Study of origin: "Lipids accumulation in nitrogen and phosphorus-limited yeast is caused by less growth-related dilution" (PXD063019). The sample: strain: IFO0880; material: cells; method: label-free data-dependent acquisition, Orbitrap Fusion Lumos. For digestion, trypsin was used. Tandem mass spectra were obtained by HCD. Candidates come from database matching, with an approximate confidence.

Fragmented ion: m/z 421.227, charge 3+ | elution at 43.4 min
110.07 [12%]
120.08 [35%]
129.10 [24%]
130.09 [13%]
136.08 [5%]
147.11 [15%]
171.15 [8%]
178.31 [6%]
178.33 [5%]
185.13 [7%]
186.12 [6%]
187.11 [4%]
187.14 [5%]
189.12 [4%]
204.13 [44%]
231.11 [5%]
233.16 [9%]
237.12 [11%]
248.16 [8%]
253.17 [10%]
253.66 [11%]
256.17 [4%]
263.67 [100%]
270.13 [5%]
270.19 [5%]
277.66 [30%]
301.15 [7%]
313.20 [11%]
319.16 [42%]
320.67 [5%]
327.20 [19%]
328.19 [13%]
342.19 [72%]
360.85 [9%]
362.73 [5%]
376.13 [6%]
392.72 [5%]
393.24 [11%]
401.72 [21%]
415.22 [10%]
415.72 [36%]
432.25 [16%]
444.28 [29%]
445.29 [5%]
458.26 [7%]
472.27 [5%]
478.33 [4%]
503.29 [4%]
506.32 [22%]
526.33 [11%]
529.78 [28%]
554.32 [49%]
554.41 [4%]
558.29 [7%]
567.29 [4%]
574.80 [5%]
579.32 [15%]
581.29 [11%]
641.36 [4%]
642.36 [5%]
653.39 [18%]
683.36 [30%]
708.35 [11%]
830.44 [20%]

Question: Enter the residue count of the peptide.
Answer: 10 amino acid residues.

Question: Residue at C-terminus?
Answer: K, lysine.

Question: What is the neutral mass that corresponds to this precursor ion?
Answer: Subtract 1.00728 from the m/z and multiply the result by 3: 1260.659 Da.

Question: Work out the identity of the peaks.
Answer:
mz,ion
147.11,y1 +K
204.13,y2 +G
319.16,y3 +D
432.25,y4 +I
579.32,y5 +F
708.35,y6 +E
574.80,y9 2+ +RFH
270.19,b2 +IR
554.32,b4 +FH
277.66,b4 2+
683.36,b5 +E
342.19,b5 2+
830.44,b6 +F
415.72,b6 2+
472.27,b7 2+ +I
529.78,b8 2+ +D
558.29,b9 2+ +G
129.10,y1-H2O
130.09,y1-NH3
186.12,y2-H2O
187.11,y2-NH3
301.15,y3-H2O
253.17,b2-NH3
526.33,a4
415.22,parent-H2O 3+
110.07,H immonium
120.08,F immonium

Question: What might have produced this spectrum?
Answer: IRFHEFIDGK
Conf.: 99%
Other contenders: none close

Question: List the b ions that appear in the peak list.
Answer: b2, b4, b5, b6, b7, b8 and b9.